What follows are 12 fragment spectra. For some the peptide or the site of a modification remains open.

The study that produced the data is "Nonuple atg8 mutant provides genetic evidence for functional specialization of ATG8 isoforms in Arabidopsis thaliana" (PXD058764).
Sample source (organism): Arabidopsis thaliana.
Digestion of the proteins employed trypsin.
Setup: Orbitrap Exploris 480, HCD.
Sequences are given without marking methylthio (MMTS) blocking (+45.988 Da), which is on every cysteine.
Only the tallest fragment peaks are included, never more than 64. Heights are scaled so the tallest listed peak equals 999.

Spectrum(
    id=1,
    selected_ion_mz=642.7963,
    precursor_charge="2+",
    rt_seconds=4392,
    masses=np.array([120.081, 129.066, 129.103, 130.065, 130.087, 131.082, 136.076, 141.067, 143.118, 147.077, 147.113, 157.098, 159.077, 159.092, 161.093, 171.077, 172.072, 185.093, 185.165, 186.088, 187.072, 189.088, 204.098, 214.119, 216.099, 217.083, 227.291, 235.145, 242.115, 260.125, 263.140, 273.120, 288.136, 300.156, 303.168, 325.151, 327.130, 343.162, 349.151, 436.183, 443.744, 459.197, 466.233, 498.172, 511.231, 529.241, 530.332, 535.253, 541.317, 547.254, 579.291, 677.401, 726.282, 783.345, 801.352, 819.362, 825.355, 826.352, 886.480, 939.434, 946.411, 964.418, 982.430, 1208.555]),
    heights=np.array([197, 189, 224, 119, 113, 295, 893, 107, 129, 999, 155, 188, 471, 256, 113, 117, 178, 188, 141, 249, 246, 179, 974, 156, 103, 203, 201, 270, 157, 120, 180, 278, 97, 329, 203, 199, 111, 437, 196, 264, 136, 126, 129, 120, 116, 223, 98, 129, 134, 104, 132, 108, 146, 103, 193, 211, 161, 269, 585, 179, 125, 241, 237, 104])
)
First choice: GASEIVLDSCDK isolated at M+2 (prob. 0.80) / another sequence or form (prob. 0.20)
Observed mass: 1283.578 Da (M+2 peak)
Annotated peaks: b2 129.066, y1-H2O 129.103, y1-NH3 130.087, y1 147.113, b3 216.099, b4-H2O 327.130, y4 498.172, y6 726.282, y7 825.355, y7+i 826.352

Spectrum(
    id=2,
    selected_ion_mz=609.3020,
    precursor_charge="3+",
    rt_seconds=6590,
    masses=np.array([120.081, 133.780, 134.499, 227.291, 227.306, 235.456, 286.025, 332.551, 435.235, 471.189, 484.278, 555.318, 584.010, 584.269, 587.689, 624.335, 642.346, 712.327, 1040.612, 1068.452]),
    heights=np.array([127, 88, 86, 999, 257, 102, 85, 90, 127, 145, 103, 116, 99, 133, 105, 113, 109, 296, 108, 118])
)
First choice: PSSLVASVTSNAGALFCR (prob. 0.90)
Theoretical neutral mass: 1824.8862 Da
Observed mass: 1824.884 Da
Annotated peaks: Imm-F 120.081, y3 471.189, b5 484.278, b6 555.318, y4 584.269, b7-H2O 624.335, b7 642.346, y6 712.327, y10-NH3 1068.452

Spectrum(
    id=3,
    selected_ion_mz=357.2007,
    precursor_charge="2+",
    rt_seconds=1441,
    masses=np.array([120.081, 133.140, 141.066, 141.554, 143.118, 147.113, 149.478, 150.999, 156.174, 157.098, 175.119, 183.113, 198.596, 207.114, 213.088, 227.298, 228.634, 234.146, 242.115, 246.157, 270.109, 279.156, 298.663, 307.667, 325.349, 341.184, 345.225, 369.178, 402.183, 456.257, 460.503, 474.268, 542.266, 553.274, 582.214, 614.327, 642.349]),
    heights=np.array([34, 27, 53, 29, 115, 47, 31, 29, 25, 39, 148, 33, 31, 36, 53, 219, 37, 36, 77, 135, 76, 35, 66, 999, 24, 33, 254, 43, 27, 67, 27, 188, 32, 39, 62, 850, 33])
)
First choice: VGT[Dehydrated]EVAR (prob. 0.80) / VGTE[Dehydrated]VAR (prob. 0.05)
The peaks do not settle the modification site.
Observed mass: 712.387 Da
Annotated peaks for the leading candidate: internal-GT[Dehydrated] 141.066, b2 157.098, y1 175.119, internal-T[Dehydrated]E 213.088, y4-H2O^2 228.634, y2 246.157, internal-GT[Dehydrated]E 270.109, y5^2 279.156, y6-H2O^2 298.663, y6^2 307.667, a4 341.184, y3 345.225, b4 369.178, y4-H2O 456.257, y4 474.268, y6 614.327

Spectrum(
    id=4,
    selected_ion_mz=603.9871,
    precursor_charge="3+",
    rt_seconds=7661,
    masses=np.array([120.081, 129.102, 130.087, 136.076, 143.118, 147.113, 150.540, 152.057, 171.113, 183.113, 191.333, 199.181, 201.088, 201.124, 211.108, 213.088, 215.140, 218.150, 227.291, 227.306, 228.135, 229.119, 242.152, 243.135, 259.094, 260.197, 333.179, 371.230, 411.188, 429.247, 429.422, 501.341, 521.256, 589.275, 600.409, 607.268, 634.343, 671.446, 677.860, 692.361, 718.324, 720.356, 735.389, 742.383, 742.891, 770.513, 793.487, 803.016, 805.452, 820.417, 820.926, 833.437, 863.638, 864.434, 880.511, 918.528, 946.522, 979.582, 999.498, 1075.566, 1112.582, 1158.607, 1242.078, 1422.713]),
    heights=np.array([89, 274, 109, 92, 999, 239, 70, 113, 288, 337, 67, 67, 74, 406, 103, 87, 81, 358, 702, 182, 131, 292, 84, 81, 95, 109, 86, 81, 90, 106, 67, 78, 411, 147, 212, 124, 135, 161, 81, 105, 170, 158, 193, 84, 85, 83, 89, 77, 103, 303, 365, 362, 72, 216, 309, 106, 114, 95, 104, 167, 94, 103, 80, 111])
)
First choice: GLGVEELILETISTDAK plus a sodium ion in place of a proton (+21.982 Da), site not determined (prob. 0.90)
Protein: Probable disease resistance protein At5g45490 (At5g45490, Q9FHI7)
Position in protein: 144-160
Observed mass: 1808.939 Da
Annotated peaks: y1-H2O 129.102, y1-NH3 130.087, a2 143.118, y1 147.113, b2 171.113, y2-NH3 201.124, internal-VE-H2O 211.108, internal-TI 215.140, y2 218.150, b3 228.135, internal-VE 229.119, internal-LE 243.135, y3 333.179, y5 521.256, b6 607.268, y6 634.343, y12^2 677.860, a7 692.361, b7 720.356, y7 735.389, y13^2 742.383, y13^2+i 742.891, y15^2 820.417, y15^2+i 820.926, b8 833.437, y8 864.434, a9 918.528, b9 946.522, b10 1075.566, b11-H2O 1158.607

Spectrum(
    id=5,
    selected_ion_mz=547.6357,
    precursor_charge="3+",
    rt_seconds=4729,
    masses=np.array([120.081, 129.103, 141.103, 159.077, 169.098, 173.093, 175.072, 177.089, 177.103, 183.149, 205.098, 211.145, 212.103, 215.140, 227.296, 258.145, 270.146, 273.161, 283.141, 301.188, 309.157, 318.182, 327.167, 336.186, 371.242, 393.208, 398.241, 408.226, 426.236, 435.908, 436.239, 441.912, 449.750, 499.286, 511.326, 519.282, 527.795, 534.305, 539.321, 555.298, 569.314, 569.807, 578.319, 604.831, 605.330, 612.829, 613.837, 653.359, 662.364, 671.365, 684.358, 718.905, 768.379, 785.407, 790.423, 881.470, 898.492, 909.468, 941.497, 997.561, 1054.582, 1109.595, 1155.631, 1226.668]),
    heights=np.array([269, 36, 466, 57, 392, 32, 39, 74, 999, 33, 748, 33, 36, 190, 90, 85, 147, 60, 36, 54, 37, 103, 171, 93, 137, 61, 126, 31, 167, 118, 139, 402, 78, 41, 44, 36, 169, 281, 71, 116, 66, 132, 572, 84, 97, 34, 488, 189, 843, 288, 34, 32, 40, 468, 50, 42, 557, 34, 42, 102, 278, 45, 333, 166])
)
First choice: GFLPATGVLNHYRPV (prob. 0.99)
Theoretical neutral mass: 1639.8835 Da
Observed mass: 1639.885 Da
Annotated peaks: Imm-F 120.081, internal-PA-CO 141.103, internal-TG 159.077, internal-PA 169.098, internal-AT 173.093, a2 177.103, internal-LP-CO 183.149, b2 205.098, internal-LP 211.145, y2 215.140, internal-TGV 258.145, internal-PAT 270.146, b3 318.182, internal-PATG 327.167, y5^2 336.186, y3 371.242, y6^2 393.208, internal-PATGV 426.236, y12^3 441.912, y7^2 449.750, y8^2 499.286, y9-NH3^2 519.282, y9^2 527.795, y4 534.305, internal-PATGVL 539.321, b6-H2O 569.314, y10-NH3^2 569.807, y10^2 578.319, y11-H2O^2 604.831, y11-NH3^2 605.330, y11^2 613.837, y12-H2O^2 653.359, y12^2 662.364, y5 671.365, y13^2 718.905, y6-NH3 768.379, y6 785.407, y7-NH3 881.470, y7 898.492, y8 997.561, y9 1054.582, y10 1155.631, y11 1226.668

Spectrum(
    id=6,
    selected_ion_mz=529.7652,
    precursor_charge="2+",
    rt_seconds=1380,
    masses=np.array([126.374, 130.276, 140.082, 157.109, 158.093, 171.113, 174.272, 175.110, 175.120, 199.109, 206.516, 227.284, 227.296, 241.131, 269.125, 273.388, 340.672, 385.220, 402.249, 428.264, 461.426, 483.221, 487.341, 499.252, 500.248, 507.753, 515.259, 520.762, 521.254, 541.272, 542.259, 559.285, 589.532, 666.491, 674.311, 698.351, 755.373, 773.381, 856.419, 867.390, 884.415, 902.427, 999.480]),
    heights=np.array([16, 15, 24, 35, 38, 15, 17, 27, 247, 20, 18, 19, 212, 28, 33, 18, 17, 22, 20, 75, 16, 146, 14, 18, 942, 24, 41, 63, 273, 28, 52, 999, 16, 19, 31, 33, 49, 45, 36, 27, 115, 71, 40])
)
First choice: REVDPTGER (prob. 0.99)
Theoretical neutral mass: 1057.5152 Da
Protein: Phragmoplastin DRP1C (DRP1C, Q8LF21)
Position in protein: 198-206
Observed mass: 1057.516 Da
Annotated peaks: y1-H2O 157.109, y1-NH3 158.093, internal-PT-CO 171.113, y1 175.120, internal-PT 199.109, b2-NH3 269.125, b6-H2O^2 340.672, b3 385.220, b4-NH3 483.221, b4 500.248, parent-H2O^2 520.762, parent-NH3^2 521.254, y5-H2O 541.272, y5-NH3 542.259, y5 559.285, y6 674.311, b6 698.351, b7 755.373, y7 773.381, a8 856.419, b8-NH3 867.390, b8 884.415, y8 902.427

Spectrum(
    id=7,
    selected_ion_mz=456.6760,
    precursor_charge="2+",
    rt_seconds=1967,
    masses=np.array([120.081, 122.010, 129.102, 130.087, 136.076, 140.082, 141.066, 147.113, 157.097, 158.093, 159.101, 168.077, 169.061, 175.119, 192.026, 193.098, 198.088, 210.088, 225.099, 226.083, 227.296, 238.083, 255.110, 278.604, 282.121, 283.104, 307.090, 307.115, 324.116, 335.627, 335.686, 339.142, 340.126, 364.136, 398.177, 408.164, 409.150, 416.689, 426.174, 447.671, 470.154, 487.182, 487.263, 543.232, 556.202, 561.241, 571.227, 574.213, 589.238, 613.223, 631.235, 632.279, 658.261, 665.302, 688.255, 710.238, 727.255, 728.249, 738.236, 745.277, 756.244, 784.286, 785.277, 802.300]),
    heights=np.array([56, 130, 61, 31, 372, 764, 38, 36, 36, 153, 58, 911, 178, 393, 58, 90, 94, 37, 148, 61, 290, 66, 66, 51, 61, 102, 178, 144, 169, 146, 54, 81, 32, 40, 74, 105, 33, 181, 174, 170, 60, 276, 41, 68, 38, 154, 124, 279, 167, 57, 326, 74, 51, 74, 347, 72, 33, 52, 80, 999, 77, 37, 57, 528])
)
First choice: no confident match
Observed mass: 911.337 Da

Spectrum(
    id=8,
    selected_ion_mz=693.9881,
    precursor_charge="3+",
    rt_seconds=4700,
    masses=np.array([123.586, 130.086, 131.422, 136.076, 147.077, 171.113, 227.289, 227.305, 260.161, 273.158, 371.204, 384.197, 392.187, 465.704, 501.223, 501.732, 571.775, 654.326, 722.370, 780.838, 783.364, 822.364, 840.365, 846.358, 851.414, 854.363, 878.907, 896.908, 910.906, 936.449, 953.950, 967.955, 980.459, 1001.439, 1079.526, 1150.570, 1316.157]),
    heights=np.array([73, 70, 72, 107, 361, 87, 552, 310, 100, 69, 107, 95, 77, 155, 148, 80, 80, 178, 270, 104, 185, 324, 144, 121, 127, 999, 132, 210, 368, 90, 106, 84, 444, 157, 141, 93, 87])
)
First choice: VDRPADEM[Oxidation]AVEEPTEIIGA + a sodium ion in place of a proton (+21.982 Da) (site open) (prob. 0.90)
Observed mass: 2078.942 Da
Annotated peaks: y2 147.077, internal-AV 171.113, y3 260.161, b3 371.204, b7^2 392.187, b8^2 465.704, b9^2 501.223, b6 654.326, y7 722.370, b7 783.364, y8 851.414, b15^2 854.363, b16^2 910.906, y9 980.459, b9 1001.439, y10 1079.526, y11 1150.570

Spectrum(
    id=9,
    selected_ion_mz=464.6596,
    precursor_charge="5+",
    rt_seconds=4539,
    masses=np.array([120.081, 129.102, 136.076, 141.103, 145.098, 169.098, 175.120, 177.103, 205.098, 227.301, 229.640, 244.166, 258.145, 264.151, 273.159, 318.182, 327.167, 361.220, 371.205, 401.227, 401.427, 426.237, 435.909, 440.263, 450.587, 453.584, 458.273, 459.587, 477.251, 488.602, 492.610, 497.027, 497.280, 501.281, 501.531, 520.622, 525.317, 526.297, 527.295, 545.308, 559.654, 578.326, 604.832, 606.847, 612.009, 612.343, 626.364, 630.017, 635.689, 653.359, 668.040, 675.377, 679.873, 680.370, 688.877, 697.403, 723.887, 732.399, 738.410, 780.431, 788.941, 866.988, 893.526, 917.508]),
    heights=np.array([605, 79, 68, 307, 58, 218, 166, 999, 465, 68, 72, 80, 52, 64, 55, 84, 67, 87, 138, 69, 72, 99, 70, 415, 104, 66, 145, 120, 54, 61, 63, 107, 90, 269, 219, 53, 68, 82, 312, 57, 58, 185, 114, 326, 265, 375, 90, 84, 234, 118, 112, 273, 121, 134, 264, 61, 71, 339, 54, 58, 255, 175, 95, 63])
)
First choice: no peptide assigned
Observed mass: 2318.262 Da

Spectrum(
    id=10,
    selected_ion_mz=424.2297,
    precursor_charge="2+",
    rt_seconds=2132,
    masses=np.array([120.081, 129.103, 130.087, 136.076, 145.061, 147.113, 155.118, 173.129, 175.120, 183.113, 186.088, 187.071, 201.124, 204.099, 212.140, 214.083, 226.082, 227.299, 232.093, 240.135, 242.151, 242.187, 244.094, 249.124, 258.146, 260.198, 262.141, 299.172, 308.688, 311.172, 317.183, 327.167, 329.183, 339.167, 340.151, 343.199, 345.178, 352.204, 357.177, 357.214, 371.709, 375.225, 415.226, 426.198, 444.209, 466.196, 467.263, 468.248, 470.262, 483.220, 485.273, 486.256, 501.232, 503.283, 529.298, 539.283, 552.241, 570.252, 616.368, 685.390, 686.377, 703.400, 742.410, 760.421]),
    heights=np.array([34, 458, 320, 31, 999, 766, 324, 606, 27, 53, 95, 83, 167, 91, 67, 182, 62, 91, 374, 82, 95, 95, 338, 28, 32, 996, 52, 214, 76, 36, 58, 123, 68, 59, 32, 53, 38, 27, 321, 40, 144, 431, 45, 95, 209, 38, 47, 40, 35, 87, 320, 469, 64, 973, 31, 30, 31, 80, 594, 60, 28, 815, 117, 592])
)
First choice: SGSIQDLK (prob. 0.99)
Theoretical neutral mass: 846.4447 Da
Observed mass: 846.445 Da
Annotated peaks: y1-H2O 129.103, y1-NH3 130.087, b2 145.061, y1 147.113, internal-SI-CO 173.129, internal-SI-H2O 183.113, internal-SI 201.124, a3 204.099, b3-H2O 214.083, b3 232.093, internal-GSI-H2O 240.135, internal-IQ 242.151, y2-H2O 242.187, internal-QD 244.094, internal-GSI 258.146, y2 260.198, y5^2 308.688, internal-SIQ-H2O 311.172, a4 317.183, b4-H2O 327.167, internal-SIQ 329.183, y6-H2O^2 343.199, b4 345.178, y6^2 352.204, internal-IQD 357.177, y3-H2O 357.214, y7-H2O^2 371.709, y3 375.225, parent-H2O^2 415.226, internal-SIQD 444.209, internal-IQDL 470.262, y4-H2O 485.273, y4-NH3 486.256, y4 503.283, b6-H2O 570.252, y5 616.368, y6-H2O 685.390, y6-NH3 686.377, y6 703.400, y7-H2O 742.410, y7 760.421

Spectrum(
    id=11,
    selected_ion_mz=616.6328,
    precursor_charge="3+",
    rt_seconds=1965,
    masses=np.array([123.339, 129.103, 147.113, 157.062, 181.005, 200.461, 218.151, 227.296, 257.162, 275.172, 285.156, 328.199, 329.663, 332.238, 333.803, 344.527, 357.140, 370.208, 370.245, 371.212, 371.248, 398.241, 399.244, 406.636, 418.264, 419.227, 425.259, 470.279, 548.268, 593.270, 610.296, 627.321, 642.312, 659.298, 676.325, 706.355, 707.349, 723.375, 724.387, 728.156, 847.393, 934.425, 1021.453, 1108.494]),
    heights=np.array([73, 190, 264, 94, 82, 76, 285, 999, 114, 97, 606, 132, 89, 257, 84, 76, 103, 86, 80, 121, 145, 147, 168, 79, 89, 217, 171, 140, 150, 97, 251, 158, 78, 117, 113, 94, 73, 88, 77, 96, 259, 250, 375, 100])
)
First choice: LGRQGN[Deamidated]LSSSGNQEGSQK (prob. 0.50) / LGRQ[Deamidated]GNLSSSGNQEGSQK (prob. 0.40)
Protein: Filaggrin-2 (FLG2, Q5D862)
Position in protein: 162-179
Observed mass: 1846.877 Da
Annotated peaks for the leading candidate: y1-H2O 129.103, y1 147.113, y2-H2O 257.162, y2 275.172, y6-H2O^2 329.663, y4 419.227, y5 548.268, b6-NH3 610.296, b6 627.321, y6-NH3 659.298, y6 676.325, b7-NH3 723.375, y8 847.393, y9 934.425, y10 1021.453, y11 1108.494

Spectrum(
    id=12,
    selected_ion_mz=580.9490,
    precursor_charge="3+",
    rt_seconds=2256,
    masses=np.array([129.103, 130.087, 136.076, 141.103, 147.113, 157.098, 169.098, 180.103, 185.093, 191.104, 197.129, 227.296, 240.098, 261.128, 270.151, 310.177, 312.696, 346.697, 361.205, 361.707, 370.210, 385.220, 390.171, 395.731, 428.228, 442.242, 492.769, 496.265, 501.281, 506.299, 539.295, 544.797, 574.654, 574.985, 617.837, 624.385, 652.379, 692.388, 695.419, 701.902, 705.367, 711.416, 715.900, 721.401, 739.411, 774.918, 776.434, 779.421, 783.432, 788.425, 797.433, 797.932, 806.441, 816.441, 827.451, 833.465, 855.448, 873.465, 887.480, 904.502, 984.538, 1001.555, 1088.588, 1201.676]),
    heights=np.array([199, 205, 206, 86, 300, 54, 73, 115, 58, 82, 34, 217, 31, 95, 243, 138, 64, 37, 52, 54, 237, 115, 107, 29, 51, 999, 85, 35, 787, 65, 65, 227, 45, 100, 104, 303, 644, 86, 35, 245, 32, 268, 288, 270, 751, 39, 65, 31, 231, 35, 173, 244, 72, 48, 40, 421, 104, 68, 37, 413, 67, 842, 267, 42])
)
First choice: not identified
Observed mass: 1739.825 Da